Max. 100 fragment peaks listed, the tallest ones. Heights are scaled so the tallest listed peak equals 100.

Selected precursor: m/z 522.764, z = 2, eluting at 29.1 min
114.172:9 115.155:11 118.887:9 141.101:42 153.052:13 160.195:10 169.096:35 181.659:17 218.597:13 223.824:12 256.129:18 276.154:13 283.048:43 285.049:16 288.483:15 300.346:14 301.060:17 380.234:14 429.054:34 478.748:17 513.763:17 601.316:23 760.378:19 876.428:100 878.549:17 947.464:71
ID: PASSTPEVEK, 0.75 / PASSTPVEEK, 0.05
More than one sequence is compatible with the scan.
Neutral mass: 1043.513 Da
Fragment ions, assuming the first:
876.428 → y8
947.464 → y9
141.101 → a2
169.096 → b2
601.316 → y5
256.129 → b3
276.154 → y2

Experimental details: This sample is of Arabidopsis thaliana origin. Sample conditions: material: leaf; extract: anti-GFP immunoprecipitate, on-bead tryptic digest. The protease used was trypsin. Spectra were acquired on LTQ Orbitrap.